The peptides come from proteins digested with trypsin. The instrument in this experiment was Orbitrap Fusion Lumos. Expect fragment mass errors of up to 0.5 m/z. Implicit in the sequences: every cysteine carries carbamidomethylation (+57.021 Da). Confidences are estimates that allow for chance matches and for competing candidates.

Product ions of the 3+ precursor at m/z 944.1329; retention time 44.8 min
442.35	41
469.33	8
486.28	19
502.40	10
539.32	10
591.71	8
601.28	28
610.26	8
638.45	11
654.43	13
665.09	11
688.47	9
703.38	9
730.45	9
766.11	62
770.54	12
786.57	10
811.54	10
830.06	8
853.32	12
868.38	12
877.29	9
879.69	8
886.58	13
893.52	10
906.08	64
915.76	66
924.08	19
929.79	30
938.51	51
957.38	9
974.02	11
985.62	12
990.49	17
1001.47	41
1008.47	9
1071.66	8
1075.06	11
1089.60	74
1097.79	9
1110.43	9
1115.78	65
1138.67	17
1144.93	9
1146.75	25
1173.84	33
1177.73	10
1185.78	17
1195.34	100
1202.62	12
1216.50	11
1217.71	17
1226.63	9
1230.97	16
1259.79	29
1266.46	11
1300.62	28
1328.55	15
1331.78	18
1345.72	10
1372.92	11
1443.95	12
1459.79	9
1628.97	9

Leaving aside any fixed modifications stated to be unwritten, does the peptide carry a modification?
No, none to report.

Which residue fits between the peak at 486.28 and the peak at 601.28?
It works out to 115.00, which fits aspartate (D) (residue mass 115.03).

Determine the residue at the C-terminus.
The residue is arginine (R).

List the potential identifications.
DRVDDTIADAIDFLRETTEPDGLPR [almost certain, 99%]

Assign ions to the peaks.
- b21^2, 1195.34
- y16^2, 915.76
- y20^2, 1115.78
- y24^3, 906.08
- y13^2, 766.11
- precursor-H2O^3, 938.51
- y4, 442.35
- b9, 1001.47
- b5, 601.28
- b12, 1300.62
- b4, 486.28
- y22^2, 1230.97
- b24^2, 1328.55
- y6, 654.43
- b8 or b24^3, 886.58
- y9, 985.62
- b8-H2O, 868.38
- b17^2, 974.02
- y5-H2O, 539.32
- y18^2, 1008.47
- b4-NH3, 469.33